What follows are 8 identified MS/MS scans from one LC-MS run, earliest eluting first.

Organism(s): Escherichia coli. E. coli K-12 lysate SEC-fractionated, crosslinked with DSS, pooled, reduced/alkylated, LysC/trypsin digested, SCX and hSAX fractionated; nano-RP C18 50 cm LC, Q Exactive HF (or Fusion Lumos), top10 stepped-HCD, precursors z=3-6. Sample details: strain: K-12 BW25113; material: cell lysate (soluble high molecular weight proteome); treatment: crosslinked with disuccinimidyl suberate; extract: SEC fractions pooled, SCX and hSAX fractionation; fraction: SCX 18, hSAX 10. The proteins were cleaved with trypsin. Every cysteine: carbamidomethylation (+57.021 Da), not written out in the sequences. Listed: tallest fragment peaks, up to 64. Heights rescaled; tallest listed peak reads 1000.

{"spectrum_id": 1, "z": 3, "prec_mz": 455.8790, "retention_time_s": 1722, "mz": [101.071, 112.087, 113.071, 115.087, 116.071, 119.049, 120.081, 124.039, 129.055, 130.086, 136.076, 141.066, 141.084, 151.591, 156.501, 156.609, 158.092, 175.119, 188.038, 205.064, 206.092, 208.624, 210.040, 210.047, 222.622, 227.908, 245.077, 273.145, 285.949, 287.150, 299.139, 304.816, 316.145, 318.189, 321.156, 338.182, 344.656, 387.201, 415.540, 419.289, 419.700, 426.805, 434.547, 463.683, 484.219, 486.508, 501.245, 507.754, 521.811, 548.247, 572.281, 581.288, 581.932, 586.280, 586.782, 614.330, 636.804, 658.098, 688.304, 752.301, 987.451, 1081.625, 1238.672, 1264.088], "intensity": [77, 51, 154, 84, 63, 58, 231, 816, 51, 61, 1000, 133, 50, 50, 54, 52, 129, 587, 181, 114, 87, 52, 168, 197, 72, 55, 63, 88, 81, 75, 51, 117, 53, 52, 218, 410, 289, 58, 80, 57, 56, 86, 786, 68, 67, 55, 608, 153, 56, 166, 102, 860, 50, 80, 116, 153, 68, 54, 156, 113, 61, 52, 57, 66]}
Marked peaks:
y1 175.119
y2 338.182
y3 501.245
y4 614.330
y7++ 507.754
y8++ 581.288
b2 205.064
b6 752.301
y1-NH3 158.092
y2-NH3 321.156
y3-NH3 484.219
y8-H2O++ 572.281
b2-CH4SO 141.066
b6-CH4SO 688.304
parent-CH4SO+++ 434.547
internal-ED 245.077
internal-FRED 548.247
Imm-R-NH3 112.087
Imm-F 120.081
Imm-Y 136.076
Best candidate: GM[Oxidation]FREDLYYR
Est. probability: 99%

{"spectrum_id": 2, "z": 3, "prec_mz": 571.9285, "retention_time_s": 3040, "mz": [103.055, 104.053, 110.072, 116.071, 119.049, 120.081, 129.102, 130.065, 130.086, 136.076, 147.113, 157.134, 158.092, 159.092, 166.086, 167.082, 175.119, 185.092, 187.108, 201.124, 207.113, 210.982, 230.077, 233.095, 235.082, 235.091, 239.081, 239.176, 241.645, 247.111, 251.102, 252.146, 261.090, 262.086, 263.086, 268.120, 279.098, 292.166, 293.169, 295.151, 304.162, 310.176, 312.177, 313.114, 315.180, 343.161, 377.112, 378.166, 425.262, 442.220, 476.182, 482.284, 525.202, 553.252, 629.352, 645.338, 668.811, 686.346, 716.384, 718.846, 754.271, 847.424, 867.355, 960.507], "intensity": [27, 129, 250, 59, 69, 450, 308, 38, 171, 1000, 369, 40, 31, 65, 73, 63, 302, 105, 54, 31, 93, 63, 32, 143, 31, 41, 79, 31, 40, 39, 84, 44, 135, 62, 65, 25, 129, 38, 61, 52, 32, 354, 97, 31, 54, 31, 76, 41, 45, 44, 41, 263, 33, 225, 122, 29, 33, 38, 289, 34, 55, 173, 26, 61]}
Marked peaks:
y1 175.119
y2 312.177
y3 425.262
y4 482.284
y4++ 241.645
y5 629.352
y5++ 315.180
y6 716.384
y7 847.424
y8 960.507
y11++ 668.811
b2 279.098
b3 378.166
b4 525.202
b6 754.271
b7 867.355
y1-NH3 158.092
y2-NH3 295.151
b2-H2O 261.090
a2 251.102
internal-ND 230.077
internal-VM[Oxidation] 247.111
internal-M[Oxidation]N 262.086
internal-NDL 343.161
internal-M[Oxidation]ND 377.112
internal-DVM[Oxidation]N 476.182
Imm-M 104.053
Imm-H 110.072
Imm-F 120.081
Imm-Y 136.076
Best candidate: YDVM[Oxidation]NDLMSFGIHR
Est. probability: 99%

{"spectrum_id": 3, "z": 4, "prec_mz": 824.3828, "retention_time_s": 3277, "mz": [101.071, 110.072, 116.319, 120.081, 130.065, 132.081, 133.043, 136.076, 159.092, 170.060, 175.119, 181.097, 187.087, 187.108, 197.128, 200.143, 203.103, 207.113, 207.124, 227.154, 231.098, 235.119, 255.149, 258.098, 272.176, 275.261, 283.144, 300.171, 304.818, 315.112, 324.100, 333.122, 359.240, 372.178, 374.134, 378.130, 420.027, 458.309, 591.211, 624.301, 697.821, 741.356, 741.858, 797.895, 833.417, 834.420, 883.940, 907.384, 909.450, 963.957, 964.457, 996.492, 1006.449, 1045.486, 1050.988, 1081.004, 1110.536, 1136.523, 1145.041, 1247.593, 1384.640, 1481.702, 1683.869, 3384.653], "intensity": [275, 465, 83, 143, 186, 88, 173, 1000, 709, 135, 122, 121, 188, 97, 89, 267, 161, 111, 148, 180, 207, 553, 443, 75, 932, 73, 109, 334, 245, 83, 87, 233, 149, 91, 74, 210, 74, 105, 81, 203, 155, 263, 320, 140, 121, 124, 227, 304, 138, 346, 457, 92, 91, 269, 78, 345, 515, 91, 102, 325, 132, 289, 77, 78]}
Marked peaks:
y1 175.119
y3 359.240
y4 458.309
y9 996.492
y11 1110.536
y12 1247.593
y12++ 624.301
y13 1384.640
y14 1481.702
y14++ 741.356
y15++ 797.895
y16++ 833.417
y17++ 883.940
y18++ 963.957
y19++ 1045.486
y20++ 1081.004
y21++ 1145.041
b2 300.171
b7 907.384
b8 1006.449
y21-NH3++ 1136.523
a2 272.176
internal-TE-CO 203.103
internal-PH-CO 207.124
internal-TE 231.098
internal-PH 235.119
internal-CTA-H2O 315.112
internal-YC 324.100
internal-CTA 333.122
internal-PHH 372.178
internal-FDD 378.130
Imm-Q 101.071
Imm-H 110.072
Imm-F 120.081
Imm-C(cam) 133.043
Imm-Y 136.076
Imm-W 159.092
y14++ M+1 741.858
y18++ M+1 964.457
Best candidate: WLTEFDDVQAYCTALPHHGGSGACYVALR
Est. probability: 99%

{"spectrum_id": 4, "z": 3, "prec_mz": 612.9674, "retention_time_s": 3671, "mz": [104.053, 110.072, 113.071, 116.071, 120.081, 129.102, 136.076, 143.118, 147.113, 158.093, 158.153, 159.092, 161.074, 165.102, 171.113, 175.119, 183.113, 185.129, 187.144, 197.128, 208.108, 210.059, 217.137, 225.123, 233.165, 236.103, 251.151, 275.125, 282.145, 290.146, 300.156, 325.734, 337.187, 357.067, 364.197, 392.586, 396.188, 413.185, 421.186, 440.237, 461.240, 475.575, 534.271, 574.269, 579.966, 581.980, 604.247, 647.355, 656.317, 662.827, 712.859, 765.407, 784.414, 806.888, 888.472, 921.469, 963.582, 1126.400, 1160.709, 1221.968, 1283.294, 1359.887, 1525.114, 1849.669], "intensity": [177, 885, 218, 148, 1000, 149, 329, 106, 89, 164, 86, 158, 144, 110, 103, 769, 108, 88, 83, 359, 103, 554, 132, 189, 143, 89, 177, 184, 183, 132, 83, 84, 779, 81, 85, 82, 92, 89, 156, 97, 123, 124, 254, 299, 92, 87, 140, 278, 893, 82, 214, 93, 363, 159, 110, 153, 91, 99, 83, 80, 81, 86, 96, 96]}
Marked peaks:
y1 175.119
y2 290.146
y3 421.186
y4 534.271
y5 647.355
y6 784.414
y7 921.469
y7++ 461.240
y10++ 656.317
y11++ 712.859
y13++ 806.888
b2 225.123
b3 282.145
b4 413.185
y1-NH3 158.093
y9-NH3++ 574.269
a2 197.128
internal-IG-CO 143.118
internal-IG 171.113
internal-HL 251.151
internal-HH 275.125
Imm-M 104.053
Imm-H 110.072
Imm-F 120.081
Best candidate: [Gln->pyro-Glu]-QIGMIFQDHHLLMDR
Est. probability: 99%

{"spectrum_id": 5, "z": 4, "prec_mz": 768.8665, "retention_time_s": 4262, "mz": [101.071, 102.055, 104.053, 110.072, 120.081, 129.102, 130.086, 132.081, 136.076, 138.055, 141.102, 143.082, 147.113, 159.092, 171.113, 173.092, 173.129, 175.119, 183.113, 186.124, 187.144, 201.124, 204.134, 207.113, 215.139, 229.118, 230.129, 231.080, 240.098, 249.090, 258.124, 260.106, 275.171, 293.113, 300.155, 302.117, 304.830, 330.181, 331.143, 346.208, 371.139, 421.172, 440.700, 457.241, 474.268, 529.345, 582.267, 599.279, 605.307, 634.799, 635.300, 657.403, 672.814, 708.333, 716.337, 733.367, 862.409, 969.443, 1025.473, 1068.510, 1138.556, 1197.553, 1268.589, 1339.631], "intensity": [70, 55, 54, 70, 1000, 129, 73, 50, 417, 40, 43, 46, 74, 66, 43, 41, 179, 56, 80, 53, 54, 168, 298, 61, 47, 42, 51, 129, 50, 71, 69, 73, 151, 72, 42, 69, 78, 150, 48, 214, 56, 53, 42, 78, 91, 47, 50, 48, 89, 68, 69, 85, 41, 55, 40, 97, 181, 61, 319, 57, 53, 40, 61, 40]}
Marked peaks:
y1 147.113
y2 204.134
y3 275.171
y4 346.208
y5 474.268
y6 605.307
y7 733.367
y8 862.409
y9 1025.473
y10 1138.556
b2 201.124
y1-H2O 129.102
y1-NH3 130.086
y2-H2O 186.124
y5-NH3 457.241
y7-NH3 716.337
b2-H2O 183.113
b3-H2O 330.181
a2 173.129
internal-AA 143.082
internal-AV 171.113
internal-TA 173.092
internal-TL-CO 187.144
internal-TL 215.139
internal-VE 229.118
internal-M[Oxidation]T-H2O 231.080
internal-M[Oxidation]T 249.090
internal-QM 260.106
internal-YE 293.113
internal-AVE 300.155
internal-MQA 331.143
internal-YEQ 421.172
internal-PAEFH 582.267
Imm-Q 101.071
Imm-E 102.055
Imm-M 104.053
Imm-H 110.072
Imm-F 120.081
Imm-Y 136.076
Best candidate: ISFPAEFHSQTAVEAAM[Oxidation]TLYEQMQAAGK
Est. probability: 90%

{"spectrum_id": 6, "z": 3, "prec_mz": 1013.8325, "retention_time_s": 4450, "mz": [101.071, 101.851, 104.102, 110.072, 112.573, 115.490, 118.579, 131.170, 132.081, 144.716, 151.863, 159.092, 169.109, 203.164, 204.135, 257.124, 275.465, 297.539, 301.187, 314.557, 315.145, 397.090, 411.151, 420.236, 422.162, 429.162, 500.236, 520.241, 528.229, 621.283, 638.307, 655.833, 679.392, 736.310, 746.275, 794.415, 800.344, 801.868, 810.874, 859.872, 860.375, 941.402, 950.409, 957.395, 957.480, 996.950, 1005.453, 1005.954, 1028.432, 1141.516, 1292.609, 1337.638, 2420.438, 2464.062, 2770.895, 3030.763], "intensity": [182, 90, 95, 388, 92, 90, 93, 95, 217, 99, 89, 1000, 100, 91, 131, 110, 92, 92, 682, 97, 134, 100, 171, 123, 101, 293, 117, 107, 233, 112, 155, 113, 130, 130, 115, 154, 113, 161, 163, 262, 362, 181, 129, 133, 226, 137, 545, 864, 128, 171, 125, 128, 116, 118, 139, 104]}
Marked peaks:
y2 204.135
y3 301.187
y6 679.392
y7 794.415
y8 957.480
b4 429.162
b5 528.229
b8 957.395
b9 1028.432
b10 1141.516
y4-H2O 420.236
b4-H2O 411.151
b12-H2O 1337.638
a5 500.236
internal-QIYD 520.241
Imm-Q 101.071
Imm-H 110.072
Imm-W 159.092
Best candidate: [Gln->pyro-Glu]-QTTDVYEHALTITAWQQIYDQLHPGK
Est. probability: 90%

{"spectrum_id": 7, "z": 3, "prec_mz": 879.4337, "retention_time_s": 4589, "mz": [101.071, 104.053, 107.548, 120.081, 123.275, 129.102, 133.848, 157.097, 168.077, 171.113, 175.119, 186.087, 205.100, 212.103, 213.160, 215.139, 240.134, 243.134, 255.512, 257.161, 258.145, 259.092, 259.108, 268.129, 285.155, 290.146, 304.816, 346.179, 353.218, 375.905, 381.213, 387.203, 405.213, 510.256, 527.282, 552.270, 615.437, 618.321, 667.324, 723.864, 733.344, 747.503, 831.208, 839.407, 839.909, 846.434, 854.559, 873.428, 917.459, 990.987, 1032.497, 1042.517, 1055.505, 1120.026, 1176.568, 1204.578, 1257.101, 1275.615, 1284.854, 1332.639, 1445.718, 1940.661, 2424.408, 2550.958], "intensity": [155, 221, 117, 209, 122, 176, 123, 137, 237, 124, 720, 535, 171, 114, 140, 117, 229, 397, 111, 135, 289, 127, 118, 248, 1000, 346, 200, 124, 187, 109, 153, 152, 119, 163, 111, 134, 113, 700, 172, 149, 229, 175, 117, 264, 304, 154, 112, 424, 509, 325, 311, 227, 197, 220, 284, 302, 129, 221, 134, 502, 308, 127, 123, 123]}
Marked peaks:
y1 175.119
y2 290.146
y5 618.321
y6 733.344
y7 846.434
y8 917.459
y9 1032.497
y10++ 552.270
y11 1204.578
y12 1275.615
y13 1332.639
y14 1445.718
y16++ 839.407
y19++ 990.987
y20++ 1055.505
y21++ 1120.026
y22++ 1176.568
b2 186.087
b3 285.155
b5 527.282
b2-H2O 168.077
b3-NH3 268.129
b4-NH3 381.213
b5-NH3 510.256
b10-H2O 1042.517
a1 101.071
a3 257.161
parent-H2O+++ 873.428
internal-GV-CO 129.102
internal-GV 157.097
internal-IG 171.113
internal-VL 213.160
internal-LE-CO 215.139
internal-GVT-H2O 240.134
internal-LE 243.134
internal-GVT 258.145
internal-EE 259.092
internal-TMI 346.179
internal-FGVT 405.213
Imm-M 104.053
Imm-F 120.081
y16++ M+1 839.909
Best candidate: QGVLEEFGVTMIGATADAIDKAEDR
Est. probability: 99%

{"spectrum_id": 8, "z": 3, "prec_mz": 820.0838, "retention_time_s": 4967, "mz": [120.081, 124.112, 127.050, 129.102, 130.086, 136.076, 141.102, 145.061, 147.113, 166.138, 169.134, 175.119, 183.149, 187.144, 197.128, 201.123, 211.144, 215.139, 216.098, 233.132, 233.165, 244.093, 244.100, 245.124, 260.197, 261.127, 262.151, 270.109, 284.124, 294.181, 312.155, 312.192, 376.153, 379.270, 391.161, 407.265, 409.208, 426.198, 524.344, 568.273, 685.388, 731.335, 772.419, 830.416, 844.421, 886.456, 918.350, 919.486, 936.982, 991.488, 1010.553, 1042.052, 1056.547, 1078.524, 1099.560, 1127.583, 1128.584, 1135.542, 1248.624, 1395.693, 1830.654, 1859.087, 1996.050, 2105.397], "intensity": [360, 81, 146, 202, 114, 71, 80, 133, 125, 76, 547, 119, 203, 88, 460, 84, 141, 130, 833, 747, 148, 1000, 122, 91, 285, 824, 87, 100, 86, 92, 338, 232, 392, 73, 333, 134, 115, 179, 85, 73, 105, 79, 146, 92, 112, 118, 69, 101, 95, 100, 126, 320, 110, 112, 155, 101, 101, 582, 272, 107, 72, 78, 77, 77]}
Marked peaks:
y1 147.113
y2 260.197
y6 685.388
y7 772.419
y8 919.486
y9 1056.547
y10 1127.583
y16++ 886.456
y17++ 936.982
y19++ 1042.052
y20++ 1099.560
b2 261.127
b3 376.153
y1-H2O 129.102
y1-NH3 130.086
b2-CH4SO 197.128
b3-CH4SO 312.155
b4-CH4SO 409.208
a2 233.132
internal-PLT-H2O 294.181
internal-PLT 312.192
internal-PVND 426.198
internal-PLTIV 524.344
Imm-F 120.081
y10 M+1 1128.584
Best candidate: M[Oxidation]LDPLTIVDM[Oxidation]AVAHFSPVNDLK
Est. probability: 99%